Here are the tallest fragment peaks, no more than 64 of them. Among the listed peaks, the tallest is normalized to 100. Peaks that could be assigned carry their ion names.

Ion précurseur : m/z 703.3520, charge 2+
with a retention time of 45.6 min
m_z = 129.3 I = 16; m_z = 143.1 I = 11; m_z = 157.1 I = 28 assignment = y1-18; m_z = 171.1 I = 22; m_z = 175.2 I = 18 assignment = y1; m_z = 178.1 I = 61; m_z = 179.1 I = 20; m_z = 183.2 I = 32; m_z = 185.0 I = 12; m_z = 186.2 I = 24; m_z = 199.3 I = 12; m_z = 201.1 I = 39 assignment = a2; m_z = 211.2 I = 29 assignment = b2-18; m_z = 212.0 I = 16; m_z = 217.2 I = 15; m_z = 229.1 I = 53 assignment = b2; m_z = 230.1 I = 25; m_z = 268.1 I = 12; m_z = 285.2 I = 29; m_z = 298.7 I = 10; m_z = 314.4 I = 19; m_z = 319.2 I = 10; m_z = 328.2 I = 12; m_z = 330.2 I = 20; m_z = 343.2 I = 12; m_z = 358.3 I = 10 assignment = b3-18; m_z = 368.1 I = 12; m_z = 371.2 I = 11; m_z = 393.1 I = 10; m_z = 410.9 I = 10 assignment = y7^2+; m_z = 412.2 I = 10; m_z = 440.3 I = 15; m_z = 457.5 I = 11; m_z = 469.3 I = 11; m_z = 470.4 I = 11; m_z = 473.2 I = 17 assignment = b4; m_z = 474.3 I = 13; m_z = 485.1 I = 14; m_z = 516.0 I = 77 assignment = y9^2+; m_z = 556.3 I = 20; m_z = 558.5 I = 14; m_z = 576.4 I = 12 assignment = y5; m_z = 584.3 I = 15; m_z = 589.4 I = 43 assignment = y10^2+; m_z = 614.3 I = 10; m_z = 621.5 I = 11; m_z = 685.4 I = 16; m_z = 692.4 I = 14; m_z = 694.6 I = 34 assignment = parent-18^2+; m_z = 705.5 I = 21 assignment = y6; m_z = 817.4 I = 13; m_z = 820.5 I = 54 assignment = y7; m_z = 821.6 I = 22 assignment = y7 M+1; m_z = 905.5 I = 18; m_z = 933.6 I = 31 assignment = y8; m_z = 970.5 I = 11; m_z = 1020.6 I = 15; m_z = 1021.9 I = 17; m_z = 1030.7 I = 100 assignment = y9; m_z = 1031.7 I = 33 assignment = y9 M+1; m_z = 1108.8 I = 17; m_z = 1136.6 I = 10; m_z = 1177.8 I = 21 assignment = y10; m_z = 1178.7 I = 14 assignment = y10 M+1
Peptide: EVFPIDESEKGR
Confidence: 99%
Modifications: none
Formula: C61H96N16O22
Theoretical neutral mass: 1404.6885 Da
Error: +0.7 ppm
Backbone bonds with an ion: 7 of 11
From protein: DNA-directed RNA polymerase subunit beta (rpoB, Q9RVV9)
Location: 57-68
Neutral mass: 1404.689 Da
Residues the ladder does not order: E1-V2, S8-G11

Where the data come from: Digestion enzyme: trypsin. Fragmented by HCD. Fragment tolerance: 0.5 m/z.